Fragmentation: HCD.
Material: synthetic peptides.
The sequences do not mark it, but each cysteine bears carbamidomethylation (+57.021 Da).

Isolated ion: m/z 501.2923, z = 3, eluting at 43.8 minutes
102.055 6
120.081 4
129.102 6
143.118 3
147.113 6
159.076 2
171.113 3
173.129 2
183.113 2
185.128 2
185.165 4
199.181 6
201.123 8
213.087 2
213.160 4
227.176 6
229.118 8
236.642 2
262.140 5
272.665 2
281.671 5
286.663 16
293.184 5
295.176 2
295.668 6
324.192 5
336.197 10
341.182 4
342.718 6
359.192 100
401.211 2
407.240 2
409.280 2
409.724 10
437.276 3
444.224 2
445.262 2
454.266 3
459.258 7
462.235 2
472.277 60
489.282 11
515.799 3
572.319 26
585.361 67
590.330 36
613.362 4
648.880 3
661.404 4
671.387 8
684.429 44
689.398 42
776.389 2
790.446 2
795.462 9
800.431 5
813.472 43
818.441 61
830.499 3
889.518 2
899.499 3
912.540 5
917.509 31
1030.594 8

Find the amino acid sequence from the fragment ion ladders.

The precursor, m/z 501.2923 with charge state 3+, has neutral mass 1500.855 Da.

The y-ion series, read from the C-terminus, with a start of 19.018 (water plus a proton):
y1 147.113: +128.095 = K
y2 262.140: +115.027 = D
y3 359.192: +97.052 = P
y4 472.277: +113.085 = L/I
y5 585.361: +113.084 = L/I
y6 684.429: +99.068 = V
y7 813.472: +129.043 = E
y8 912.540: +99.068 = V
From the last y ion up to MH+: 589.32 = an unread stretch

With a proton (1.007) as the starting point, the b ladder from the N-terminus reads:
b? 489.282: +488.275 = an unread stretch
b? 590.330: +101.048 = T
b? 689.398: +99.068 = V
b? 818.441: +129.043 = E
b? 917.509: +99.068 = V
b? 1030.594: +113.085 = L/I

The steps fix (488.275 Da)TVEVLLPDK, where a mass stands for residues that they leave open. L stands for leucine or isoleucine, which have the same mass.

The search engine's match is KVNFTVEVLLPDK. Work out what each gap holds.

488.275: KVNF, 488.275 by calculation
Its calculated mass is 1500.855 Da, and the precursor gives 1500.855.

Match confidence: 99%
Ions assigned:
m/z 359.192: y3
m/z 585.361: y5
m/z 818.441: b7
m/z 472.277: y4
m/z 684.429: y6
m/z 813.472: y7
m/z 689.398: b6
m/z 590.330: b5
m/z 917.509: b8
m/z 572.319: b5-H2O
m/z 286.663: b5-H2O 2+
m/z 489.282: b4
m/z 336.197: b6-H2O 2+
m/z 409.724: b7 2+
m/z 795.462: y7-H2O
m/z 229.118: internal VE
m/z 671.387: b6-H2O
m/z 201.123: internal TV
m/z 1030.594: b9
m/z 459.258: b8 2+
m/z 342.718: y6 2+
m/z 295.668: b5 2+
m/z 102.055: E immonium
m/z 147.113: y1
m/z 199.181: internal LL-CO
m/z 129.102: y1-H2O
m/z 227.176: internal LL
m/z 912.540: y8
m/z 293.184: y5 2+
m/z 800.431: b7-H2O
m/z 262.140: y2
m/z 341.182: y3-H2O
m/z 213.160: internal VL
m/z 120.081: F immonium
m/z 185.165: internal VL-CO
m/z 661.404: a6
m/z 454.266: y4-H2O
m/z 899.499: b8-H2O
m/z 515.799: b9 2+
m/z 173.129: internal TV-CO
m/z 462.235: internal VNFT
m/z 790.446: a7
m/z 213.087: internal PD
m/z 407.240: y7 2+
m/z 236.642: y4 2+
m/z 183.113: internal TV-H2O
m/z 401.211: b7-NH3 2+
m/z 889.518: a8